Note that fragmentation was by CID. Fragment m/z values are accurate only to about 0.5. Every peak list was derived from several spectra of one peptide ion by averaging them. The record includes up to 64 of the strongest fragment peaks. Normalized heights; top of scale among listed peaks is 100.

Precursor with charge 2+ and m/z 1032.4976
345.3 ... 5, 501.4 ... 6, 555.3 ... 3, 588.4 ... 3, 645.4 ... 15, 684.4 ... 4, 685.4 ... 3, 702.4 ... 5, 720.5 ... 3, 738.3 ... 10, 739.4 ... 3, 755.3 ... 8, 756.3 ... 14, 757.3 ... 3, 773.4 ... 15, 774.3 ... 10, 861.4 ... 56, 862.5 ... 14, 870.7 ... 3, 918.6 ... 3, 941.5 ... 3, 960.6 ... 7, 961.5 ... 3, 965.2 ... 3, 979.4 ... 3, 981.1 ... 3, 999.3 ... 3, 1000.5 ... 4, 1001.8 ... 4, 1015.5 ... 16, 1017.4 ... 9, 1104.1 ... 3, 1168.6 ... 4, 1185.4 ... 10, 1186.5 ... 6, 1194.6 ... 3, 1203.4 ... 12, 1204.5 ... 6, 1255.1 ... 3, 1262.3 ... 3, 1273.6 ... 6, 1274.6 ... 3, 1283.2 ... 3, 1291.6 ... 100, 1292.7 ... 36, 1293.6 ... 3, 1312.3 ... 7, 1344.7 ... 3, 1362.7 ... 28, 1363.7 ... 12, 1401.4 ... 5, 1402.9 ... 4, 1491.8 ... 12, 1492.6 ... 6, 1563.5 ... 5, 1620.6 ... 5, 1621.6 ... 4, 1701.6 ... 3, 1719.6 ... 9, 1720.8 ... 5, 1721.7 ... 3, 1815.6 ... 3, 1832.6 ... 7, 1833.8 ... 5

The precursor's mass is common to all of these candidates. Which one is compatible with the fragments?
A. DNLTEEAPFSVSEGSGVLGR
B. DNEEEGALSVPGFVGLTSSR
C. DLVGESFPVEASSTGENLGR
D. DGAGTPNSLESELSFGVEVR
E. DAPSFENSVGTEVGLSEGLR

A. Match counts for b and y ions: 22 for A, 0 for B, 6 for C, 0 for D and 3 for E.

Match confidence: secure, 99%
Identified fragments: 345.3: y(3) | 501.4: y(5) | 588.4: y(6) | 645.4: y(7) | 861.4: y(9) | 960.6: y(10) | 1194.6: y(12) | 1291.6: y(13) | 1362.7: y(14) | 1491.8: y(15) | 702.4: b(6) | 773.4: b(7) | 1017.4: b(9) | 1203.4: b(11) | 1563.5: b(15) | 1719.6: b(17) | 1344.7: y(14)-H2O | 555.3: b(5)-H2O | 684.4: b(6)-H2O | 755.3: b(7)-H2O | 756.3: b(7)-NH3 | 999.3: b(9)-H2O | 1000.5: b(9)-NH3 | 1185.4: b(11)-H2O | 1701.6: b(17)-H2O | 862.5: y(9) M+1 | 961.5: y(10) M+1 | 1204.5: b(11) M+1 | 1292.7: y(13) M+1 | 1363.7: y(14) M+1